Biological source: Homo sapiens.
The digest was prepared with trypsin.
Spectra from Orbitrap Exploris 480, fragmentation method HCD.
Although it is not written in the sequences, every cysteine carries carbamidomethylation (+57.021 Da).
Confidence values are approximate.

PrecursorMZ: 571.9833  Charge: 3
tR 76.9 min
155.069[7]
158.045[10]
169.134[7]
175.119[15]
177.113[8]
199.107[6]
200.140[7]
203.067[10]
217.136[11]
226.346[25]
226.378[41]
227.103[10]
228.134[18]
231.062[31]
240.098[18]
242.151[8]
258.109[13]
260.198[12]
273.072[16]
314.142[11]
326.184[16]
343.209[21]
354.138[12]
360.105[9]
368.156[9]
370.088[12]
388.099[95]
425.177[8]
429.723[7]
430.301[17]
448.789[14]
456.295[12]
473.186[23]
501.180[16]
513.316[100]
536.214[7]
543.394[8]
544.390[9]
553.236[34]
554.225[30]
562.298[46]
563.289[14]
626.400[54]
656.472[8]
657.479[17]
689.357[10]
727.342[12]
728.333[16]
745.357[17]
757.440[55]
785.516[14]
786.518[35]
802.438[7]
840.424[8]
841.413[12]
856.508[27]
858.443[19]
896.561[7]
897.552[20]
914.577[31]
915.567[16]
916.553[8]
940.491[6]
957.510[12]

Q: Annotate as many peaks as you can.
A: y(1) 175.12, y(3) 343.21, y(4) 456.30, y(5) 513.32, y(6) 626.40, y(7) 757.44, y(8) 856.51, b(7) 745.36, b(8) 858.44, b(9) 957.51, y(3)-NH3 326.18, b(7)-H2O 727.34, b(7)-NH3 728.33, b(8)-H2O 840.42, b(8)-NH3 841.41, b(9)-NH3 940.49

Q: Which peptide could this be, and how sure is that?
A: MTNSPTLIVMIGLPAR, probability 99%

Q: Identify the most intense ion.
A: You are looking at y(5) at m/z 513.316, which corresponds to the last 5 residues (GLPAR), charge 1+.

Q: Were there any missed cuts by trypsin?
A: No, none.

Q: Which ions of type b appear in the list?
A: b7, b8 and b9.